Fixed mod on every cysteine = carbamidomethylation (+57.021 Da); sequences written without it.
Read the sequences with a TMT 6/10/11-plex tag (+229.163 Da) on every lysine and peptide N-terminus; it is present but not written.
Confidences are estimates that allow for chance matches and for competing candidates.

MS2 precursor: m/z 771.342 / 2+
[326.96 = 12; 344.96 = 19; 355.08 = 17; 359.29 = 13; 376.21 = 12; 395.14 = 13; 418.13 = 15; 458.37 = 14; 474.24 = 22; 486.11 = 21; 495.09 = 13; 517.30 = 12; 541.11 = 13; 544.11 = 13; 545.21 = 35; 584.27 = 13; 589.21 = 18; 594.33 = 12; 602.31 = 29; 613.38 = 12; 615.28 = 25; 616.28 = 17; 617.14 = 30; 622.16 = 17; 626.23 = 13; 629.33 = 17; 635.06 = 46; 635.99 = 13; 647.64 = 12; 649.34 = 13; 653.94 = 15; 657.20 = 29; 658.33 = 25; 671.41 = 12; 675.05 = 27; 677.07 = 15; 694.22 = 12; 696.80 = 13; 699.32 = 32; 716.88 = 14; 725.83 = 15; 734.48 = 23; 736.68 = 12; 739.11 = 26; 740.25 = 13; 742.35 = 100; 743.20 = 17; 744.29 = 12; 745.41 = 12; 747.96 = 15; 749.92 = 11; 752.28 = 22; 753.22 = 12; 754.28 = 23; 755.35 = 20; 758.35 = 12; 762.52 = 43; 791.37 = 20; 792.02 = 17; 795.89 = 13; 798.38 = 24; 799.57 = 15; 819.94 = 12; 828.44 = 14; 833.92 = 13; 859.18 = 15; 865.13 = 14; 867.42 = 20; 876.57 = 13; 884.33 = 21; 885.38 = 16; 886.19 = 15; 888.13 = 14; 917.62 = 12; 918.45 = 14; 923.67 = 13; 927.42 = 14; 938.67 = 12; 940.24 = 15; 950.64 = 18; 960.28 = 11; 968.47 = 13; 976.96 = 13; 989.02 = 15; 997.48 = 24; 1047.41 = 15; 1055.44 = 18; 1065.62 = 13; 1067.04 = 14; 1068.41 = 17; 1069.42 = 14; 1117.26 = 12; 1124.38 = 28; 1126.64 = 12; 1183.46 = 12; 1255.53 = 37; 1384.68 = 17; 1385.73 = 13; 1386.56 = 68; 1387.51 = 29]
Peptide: DEAGPAPPCMMH
Assignment confidence: confident
Next best: none found
Mods: only the fixed ones
Chemical formula: C61[13C]4H101N16[15N]O20S3
Monoisotopic mass: 1540.6675 Da
Matched intensity: 28%
Protein: Tubulointerstitial nephritis antigen-like (TINAGL1, Q9GZM7)
Observed mass: 1540.669 Da
Order not shown by the fragments: D1-E2, A6-P7, P8-C9
Peak identities: 418.13: y_3, 474.24: b_2, 517.30: a_3, 545.21: b_3, 584.27: b_4-H2O, 602.31: b_4, 657.20: y_5-H2O, 699.32: b_5, 742.35: a_6, 762.52: parent-H2O^2+, 867.42: b_7, 997.48: y_9, 1068.41: y_10, 1255.53: b_10, 1386.56: b_11, 1387.51: b_11 iso1

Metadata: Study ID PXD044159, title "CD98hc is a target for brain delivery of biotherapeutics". Biological source: Homo sapiens. Protease used: trypsin. Measured on Orbitrap Fusion (CID). The fragment scans are low resolution (about ±0.5 m/z).